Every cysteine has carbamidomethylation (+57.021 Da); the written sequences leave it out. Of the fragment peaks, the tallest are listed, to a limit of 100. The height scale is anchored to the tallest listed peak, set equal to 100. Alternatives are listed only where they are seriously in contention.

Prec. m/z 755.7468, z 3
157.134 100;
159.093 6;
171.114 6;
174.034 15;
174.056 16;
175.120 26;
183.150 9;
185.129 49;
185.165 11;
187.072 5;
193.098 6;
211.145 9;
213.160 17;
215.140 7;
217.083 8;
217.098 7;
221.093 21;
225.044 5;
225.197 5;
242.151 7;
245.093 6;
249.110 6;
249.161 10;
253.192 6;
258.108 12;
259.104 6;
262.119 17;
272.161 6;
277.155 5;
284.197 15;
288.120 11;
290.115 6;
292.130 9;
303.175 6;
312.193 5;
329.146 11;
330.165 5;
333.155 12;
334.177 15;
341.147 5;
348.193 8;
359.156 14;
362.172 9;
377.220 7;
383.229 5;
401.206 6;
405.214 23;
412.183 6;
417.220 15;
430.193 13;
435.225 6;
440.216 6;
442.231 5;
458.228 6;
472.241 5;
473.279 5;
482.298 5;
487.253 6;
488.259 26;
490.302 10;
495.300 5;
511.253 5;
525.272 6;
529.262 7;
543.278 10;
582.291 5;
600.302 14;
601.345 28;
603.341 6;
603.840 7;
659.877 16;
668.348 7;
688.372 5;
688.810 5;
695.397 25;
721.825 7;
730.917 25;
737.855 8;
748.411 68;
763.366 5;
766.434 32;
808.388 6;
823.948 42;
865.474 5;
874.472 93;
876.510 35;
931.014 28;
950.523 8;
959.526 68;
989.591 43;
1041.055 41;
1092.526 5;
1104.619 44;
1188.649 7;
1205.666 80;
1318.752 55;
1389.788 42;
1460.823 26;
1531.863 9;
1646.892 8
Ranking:
  ALYGLTDAAALTDLKFLANQR (confident)
PTMs: none
Chemical formula: C102H165N27O31
Mass error: +0.9 ppm
Share of listed intensity explained: 77%
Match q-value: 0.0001
Species: Chlamydomonas reinhardtii
Residues the ladder does not order: A1-L2
Fragment assignments: {"175.120": "y1", "303.175": "y2", "417.220": "y3", "488.259": "y4", "601.345": "y5", "748.411": "y6", "876.510": "y7", "989.591": "y8", "495.300": "y8(2+)", "1104.619": "y9", "1205.666": "y10", "603.341": "y10(2+)", "1318.752": "y11", "659.877": "y11(2+)", "1389.788": "y12", "695.397": "y12(2+)", "1460.823": "y13", "730.917": "y13(2+)", "1531.863": "y14", "766.434": "y14(2+)", "1646.892": "y15", "823.948": "y15(2+)", "874.472": "y16(2+)", "931.014": "y17(2+)", "959.526": "y18(2+)", "1041.055": "y19(2+)", "185.129": "b2", "348.193": "b3", "405.214": "b4", "1188.649": "y10-NH3", "865.474": "y16-H2O(2+)", "950.523": "y18-H2O(2+)", "157.134": "a2", "377.220": "a4", "171.114": "int GL", "187.072": "int DA", "193.098": "int YG-CO", "215.140": "int LT", "217.083": "int TD", "221.093": "int YG", "249.161": "int LY-CO", "258.108": "int DAA", "272.161": "int GLT", "277.155": "int LY", "288.120": "int TDA", "329.146": "int DAAA", "330.165": "int LTD", "334.177": "int LYG", "359.156": "int TDAA", "401.206": "int LTDA", "435.225": "int YGLT", "603.840": "y10(2+) M+1"}

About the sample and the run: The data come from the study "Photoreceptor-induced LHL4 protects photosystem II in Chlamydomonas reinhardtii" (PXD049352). The material is from Chlamydomonas reinhardtii. The study examines how the LHC-like protein LHL4, induced by UV-B and blue light photoreceptor signalling in Chlamydomonas reinhardtii, protects photosystem II under light stress. Crosslinking mass spectrometry was applied to LHL4-containing blue native gel bands from thylakoids to map its interaction with monomeric photosystem II core complexes. Cleavage enzyme: trypsin. Data acquired on Orbitrap Exploris 480.